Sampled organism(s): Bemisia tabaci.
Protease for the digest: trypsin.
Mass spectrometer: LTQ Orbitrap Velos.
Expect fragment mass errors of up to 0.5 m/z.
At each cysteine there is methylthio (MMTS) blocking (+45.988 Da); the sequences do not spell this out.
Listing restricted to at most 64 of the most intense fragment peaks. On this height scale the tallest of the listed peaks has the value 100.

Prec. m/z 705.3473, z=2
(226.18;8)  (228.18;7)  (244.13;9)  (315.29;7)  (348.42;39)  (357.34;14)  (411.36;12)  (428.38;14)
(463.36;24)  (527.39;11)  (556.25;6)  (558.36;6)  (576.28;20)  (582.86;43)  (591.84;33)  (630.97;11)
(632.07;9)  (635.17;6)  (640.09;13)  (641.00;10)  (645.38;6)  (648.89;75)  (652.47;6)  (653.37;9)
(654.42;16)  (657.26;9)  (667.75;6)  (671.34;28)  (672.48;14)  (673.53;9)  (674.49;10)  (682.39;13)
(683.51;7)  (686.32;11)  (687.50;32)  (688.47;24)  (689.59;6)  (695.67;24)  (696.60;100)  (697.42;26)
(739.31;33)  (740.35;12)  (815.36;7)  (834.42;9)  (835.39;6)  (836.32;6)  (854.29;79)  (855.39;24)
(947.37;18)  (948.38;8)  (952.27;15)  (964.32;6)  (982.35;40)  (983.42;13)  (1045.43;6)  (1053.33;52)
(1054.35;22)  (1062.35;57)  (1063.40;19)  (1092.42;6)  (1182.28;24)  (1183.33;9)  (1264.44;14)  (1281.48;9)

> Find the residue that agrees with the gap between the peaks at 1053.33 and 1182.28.
With a residue mass of 129.04, glutamate (E) matches the gap of 128.95.

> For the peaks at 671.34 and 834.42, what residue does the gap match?
With a residue mass of 163.06, tyrosine (Y) matches the gap of 163.08.

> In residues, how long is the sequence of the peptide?
Residue count: 12.

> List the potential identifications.
1. INEAKDYLDSNK: 99%

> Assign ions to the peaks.
696.60 is precursor-H2O++; 854.29 is y7; 648.89 is y11++; 1062.35 is b9; 1053.33 is y9; 582.86 is y10-H2O++; 982.35 is y8; 348.42 is y3; 591.84 is y10++; 739.31 is y6; 671.34 is b6; 463.36 is y4; 1182.28 is y10; 855.39 is y7 13C; 1054.35 is y9 13C; 576.28 is y5; 1063.40 is b9 13C; 947.37 is b8; 672.48 is b6 13C; 983.42 is y8 13C; 740.35 is y6 13C; 527.39 is y9++; 834.42 is b7; 1183.33 is y10 13C; 653.37 is b6-H2O; 244.13 is y2-NH3; 948.38 is b8 13C; 228.18 is b2; 835.39 is b7 13C; 556.25 is b5; 1045.43 is b9-NH3; 558.36 is y5-H2O; 964.32 is y8-H2O

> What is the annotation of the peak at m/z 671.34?
The ion at m/z 671.34 is b6, corresponding to the first 6 residues (INEAKD), charge 1+.